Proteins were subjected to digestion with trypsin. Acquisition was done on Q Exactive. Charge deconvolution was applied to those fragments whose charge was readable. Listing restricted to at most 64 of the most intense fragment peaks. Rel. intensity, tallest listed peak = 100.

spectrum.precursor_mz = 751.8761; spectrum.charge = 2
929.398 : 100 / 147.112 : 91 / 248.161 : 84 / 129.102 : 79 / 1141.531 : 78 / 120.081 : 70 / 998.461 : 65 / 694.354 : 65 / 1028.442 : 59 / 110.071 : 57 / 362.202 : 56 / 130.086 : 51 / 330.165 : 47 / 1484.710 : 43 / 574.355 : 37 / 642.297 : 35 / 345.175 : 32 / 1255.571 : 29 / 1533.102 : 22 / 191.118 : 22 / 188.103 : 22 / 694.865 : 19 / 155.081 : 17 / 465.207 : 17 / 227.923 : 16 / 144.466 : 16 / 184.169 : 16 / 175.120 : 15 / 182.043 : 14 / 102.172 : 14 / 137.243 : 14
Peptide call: DSRPQTEDVLNTK
P(correct): 90%
PTMs: none
Chemical formula: C61H103N19O25
Monoisotopic mass: 1501.7372 Da
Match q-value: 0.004
Protein match: ATP-dependent RNA helicase DHH1 (DASC09_008860, A0AAV5QFQ7)
Protein positions: 16-28
Residues whose order the peaks leave open: S2-D8, V9-L10
Peak identities:
mz,ion
129.102,y1-H2O
130.086,y1-NH3
147.112,y1
248.161,y2
345.175,y3-NH3
362.202,y3
465.207,b8 2+
574.355,y5
694.354,y12 2+
929.398,b8
1141.531,b10
1255.571,b11